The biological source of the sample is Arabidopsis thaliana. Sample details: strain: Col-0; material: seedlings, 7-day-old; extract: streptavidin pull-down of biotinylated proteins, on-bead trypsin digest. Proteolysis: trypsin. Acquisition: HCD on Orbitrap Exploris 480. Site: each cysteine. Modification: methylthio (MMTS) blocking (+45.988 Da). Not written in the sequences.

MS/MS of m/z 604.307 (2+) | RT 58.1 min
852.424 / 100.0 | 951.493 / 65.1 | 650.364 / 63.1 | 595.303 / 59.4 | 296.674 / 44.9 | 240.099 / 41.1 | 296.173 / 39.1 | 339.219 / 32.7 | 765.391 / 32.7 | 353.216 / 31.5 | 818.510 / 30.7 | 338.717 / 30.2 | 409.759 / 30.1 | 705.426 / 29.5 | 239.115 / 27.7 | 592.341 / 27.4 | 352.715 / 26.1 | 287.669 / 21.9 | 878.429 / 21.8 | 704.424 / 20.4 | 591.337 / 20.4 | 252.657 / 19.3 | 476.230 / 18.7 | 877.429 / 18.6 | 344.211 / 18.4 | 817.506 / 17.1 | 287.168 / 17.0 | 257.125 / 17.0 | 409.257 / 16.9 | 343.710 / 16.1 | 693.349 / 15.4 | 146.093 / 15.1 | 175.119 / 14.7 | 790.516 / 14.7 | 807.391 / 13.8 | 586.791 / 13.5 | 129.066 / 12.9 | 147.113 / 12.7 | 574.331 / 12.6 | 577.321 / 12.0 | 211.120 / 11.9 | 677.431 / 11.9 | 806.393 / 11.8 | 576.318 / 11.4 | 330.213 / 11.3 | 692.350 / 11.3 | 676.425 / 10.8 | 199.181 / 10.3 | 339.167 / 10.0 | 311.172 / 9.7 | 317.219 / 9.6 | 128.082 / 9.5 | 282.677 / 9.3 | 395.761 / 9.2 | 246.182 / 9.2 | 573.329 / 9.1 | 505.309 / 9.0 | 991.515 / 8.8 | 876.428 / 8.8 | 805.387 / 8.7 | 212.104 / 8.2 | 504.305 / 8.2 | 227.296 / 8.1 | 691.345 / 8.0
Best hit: QQVSDGSALFR, probability 99%
Explained intensity: 33%
Backbone bonds with an ion: 5 of 10
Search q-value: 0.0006
Precursor neutral mass: 1206.599 Da
Peptide ends: one end was not made by the enzyme
Peak identities:
852.424 / 100.0 y8 | 951.493 / 65.1 y9 | 650.364 / 63.1 y6 | 595.303 / 59.4 precursor-H2O 2+ | 296.674 / 44.9 unknown | 240.099 / 41.1 b2-NH3 | 296.173 / 39.1 unknown | 339.219 / 32.7 unknown | 765.391 / 32.7 y7 | 353.216 / 31.5 unknown | 818.510 / 30.7 unknown | 338.717 / 30.2 unknown | 409.759 / 30.1 unknown | 705.426 / 29.5 unknown | 239.115 / 27.7 b2-H2O | 592.341 / 27.4 unknown | 352.715 / 26.1 unknown | 287.669 / 21.9 unknown | 878.429 / 21.8 unknown | 704.424 / 20.4 unknown | 591.337 / 20.4 unknown | 252.657 / 19.3 unknown | 476.230 / 18.7 unknown | 877.429 / 18.6 unknown | 344.211 / 18.4 unknown | 817.506 / 17.1 unknown | 287.168 / 17.0 unknown | 257.125 / 17.0 b2 | 409.257 / 16.9 unknown | 343.710 / 16.1 unknown | 693.349 / 15.4 unknown | 146.093 / 15.1 unknown | 175.119 / 14.7 y1 | 790.516 / 14.7 unknown | 807.391 / 13.8 unknown | 586.791 / 13.5 unknown | 129.066 / 12.9 unknown | 147.113 / 12.7 unknown | 574.331 / 12.6 unknown | 577.321 / 12.0 unknown | 211.120 / 11.9 unknown | 677.431 / 11.9 unknown | 806.393 / 11.8 unknown | 576.318 / 11.4 y5-NH3 | 330.213 / 11.3 unknown | 692.350 / 11.3 unknown | 676.425 / 10.8 unknown | 199.181 / 10.3 unknown | 339.167 / 10.0 b3-NH3 | 311.172 / 9.7 unknown | 317.219 / 9.6 unknown | 128.082 / 9.5 unknown | 282.677 / 9.3 unknown | 395.761 / 9.2 unknown | 246.182 / 9.2 unknown | 573.329 / 9.1 unknown | 505.309 / 9.0 unknown | 991.515 / 8.8 unknown | 876.428 / 8.8 unknown | 805.387 / 8.7 unknown | 212.104 / 8.2 unknown | 504.305 / 8.2 unknown | 227.296 / 8.1 unknown | 691.345 / 8.0 unknown